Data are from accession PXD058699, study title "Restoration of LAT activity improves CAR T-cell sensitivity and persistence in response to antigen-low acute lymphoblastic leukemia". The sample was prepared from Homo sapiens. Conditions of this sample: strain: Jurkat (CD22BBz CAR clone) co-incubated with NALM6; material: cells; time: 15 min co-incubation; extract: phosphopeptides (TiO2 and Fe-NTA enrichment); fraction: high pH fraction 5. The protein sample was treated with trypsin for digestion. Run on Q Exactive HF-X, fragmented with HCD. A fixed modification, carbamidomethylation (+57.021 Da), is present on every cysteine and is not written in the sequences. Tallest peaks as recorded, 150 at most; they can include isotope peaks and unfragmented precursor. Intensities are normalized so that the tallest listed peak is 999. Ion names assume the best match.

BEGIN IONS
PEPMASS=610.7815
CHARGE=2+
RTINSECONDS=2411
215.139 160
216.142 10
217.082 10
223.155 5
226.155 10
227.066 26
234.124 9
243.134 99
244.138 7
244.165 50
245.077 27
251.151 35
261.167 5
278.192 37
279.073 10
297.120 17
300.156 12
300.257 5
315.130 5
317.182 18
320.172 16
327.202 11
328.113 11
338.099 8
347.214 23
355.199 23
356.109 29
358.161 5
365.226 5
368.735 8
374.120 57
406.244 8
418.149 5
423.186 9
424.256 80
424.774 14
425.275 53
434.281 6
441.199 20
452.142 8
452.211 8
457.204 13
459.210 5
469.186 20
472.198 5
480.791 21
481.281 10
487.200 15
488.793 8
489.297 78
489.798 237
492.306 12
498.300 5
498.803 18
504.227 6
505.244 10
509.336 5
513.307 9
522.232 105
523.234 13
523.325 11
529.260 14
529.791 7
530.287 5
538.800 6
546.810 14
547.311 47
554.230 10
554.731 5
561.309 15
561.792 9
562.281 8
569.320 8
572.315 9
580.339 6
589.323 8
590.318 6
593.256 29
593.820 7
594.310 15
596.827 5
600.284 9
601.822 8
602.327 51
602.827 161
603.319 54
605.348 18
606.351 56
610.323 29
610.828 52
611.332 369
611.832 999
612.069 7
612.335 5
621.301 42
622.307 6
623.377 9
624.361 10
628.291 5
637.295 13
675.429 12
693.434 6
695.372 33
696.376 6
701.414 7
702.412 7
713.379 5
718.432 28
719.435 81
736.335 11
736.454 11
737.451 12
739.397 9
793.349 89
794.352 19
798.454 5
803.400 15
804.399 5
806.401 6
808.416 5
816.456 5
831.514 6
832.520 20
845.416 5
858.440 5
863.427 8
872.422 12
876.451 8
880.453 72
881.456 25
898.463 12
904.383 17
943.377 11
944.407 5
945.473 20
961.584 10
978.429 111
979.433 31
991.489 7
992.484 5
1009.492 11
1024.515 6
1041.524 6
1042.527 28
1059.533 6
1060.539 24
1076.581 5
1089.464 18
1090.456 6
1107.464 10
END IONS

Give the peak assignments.
m/z 244.17: y2
m/z 522.23: y4
m/z 621.30: y5
m/z 793.35: y7
m/z 978.43: y9
m/z 1107.46: y10
m/z 243.13: b2
m/z 300.16: b3
m/z 226.16: y2-H2O
m/z 327.20: y3-H3PO4
m/z 424.26: y4-H3PO4
m/z 504.23: y4-H2O
m/z 523.33: y5-H3PO4
m/z 695.37: y7-H3PO4
m/z 904.38: y8-NH3
m/z 880.45: y9-H3PO4
m/z 1009.49: y10-H3PO4
m/z 1089.46: y10-H2O
m/z 215.14: a2
m/z 561.79: parent-H3PO4++
m/z 297.12: int(EGQ-H2O)
m/z 315.13: int(EGQ)
m/z 216.14: a2 isotope
m/z 244.14: b2 isotope
m/z 523.23: y4 isotope
m/z 622.31: y5 isotope
m/z 696.38: y7-H3PO4 isotope
m/z 794.35: y7 isotope
m/z 881.46: y9-H3PO4 isotope
m/z 979.43: y9 isotope

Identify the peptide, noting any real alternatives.
* LEGQGDVPT[Phospho]PK	99%